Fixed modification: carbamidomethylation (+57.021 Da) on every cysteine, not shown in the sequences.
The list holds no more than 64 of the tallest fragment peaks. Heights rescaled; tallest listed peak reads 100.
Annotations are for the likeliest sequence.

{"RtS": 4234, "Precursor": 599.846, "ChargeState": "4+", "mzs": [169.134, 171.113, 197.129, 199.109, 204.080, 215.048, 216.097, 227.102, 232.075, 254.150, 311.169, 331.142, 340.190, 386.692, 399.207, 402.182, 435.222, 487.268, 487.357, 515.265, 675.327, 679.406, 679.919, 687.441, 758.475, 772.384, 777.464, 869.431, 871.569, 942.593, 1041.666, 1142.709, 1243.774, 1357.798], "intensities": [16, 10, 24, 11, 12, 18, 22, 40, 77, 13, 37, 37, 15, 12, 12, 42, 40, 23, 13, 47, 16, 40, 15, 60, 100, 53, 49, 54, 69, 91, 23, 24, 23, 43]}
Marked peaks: 487.357 [y4], 687.441 [y6 +AE], 758.475 [y7 +A], 871.569 [y8 +I], 942.593 [y9 +A], 1041.666 [y10 +V], 1142.709 [y11 +T], 1243.774 [y12 +T], 1357.798 [y13 +N], 679.406 [y13²⁺], 777.464 [y15²⁺ +PV], 232.075 [b2 +AC], 402.182 [b4 +IG], 515.265 [b5 +I], 204.080 [a2], 487.268 [a5], 169.134 [internal-PV-CO], 171.113 [internal-IG], 197.129 [internal-PV], 216.097 [internal-TN], 311.169 [internal-NPV], 331.142 [internal-CIG]
Proposed peptides:
  ACIGIITNPVNTTVAIAAEVLKK (confidence 0.99)
Molecular formula: C106H186N28O32S
Calculated mass: 2395.3509 Da
Intensity explained: 75%
Bond coverage: 13 of 22
Order taken from the database: A1-C2, I3-G4, I6-N8, P9-V10, A18-E19, V20-K23

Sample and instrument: The proteins had been digested by trypsin. Instrument: Q Exactive HF; fragmentation: HCD.